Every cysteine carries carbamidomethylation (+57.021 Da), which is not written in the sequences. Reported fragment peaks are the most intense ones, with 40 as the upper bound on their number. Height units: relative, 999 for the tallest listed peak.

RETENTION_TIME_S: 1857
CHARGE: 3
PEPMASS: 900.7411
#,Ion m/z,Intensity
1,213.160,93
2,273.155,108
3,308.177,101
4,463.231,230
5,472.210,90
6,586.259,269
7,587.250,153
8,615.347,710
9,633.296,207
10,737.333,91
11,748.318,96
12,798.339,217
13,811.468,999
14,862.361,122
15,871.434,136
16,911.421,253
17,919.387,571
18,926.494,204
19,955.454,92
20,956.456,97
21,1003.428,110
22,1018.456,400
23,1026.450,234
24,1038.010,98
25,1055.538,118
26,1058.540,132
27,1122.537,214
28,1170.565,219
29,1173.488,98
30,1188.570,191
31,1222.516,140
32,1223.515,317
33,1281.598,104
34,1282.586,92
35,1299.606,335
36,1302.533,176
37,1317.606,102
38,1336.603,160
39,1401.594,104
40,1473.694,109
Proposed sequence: ERADNPDLDM(ox)EVEDEDPVPEITR (good)
Mods: oxidation on M10; Elemental formula: C110H174N30O47S; Error: +5.4 ppm; Share of listed intensity explained: 53%; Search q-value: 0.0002; Measured neutral mass: 2699.201 Da; Order not shown by the fragments: E1-N5, P6-D7, P17-V18, P19-R23
Matched peaks:
| m/z | ion |
|---|---|
| 615.35 | y5 |
| 308.18 | y5^2 |
| 811.47 | y7 |
| 926.49 | y8 |
| 1055.54 | y9 |
| 1170.57 | y10 |
| 1299.61 | y11 |
| 586.26 | b5 |
| 798.34 | b7 |
| 911.42 | b8 |
| 1026.45 | b9 |
| 1173.49 | b10 |
| 587.25 | b10^2 |
| 1302.53 | b11 |
| 1401.59 | b12 |
| 1281.60 | y11-H2O |
| 1282.59 | y11-NH3 |

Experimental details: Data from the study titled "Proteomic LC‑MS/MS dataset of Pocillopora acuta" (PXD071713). The sample analysed here came from Pocillopora acuta. Sample details: material: whole larvae (pool of 10); time: planula larva. Proteins were cut into peptides with trypsin. The peptide ions were fragmented by HCD; the mass spectrometer was Q Exactive HF.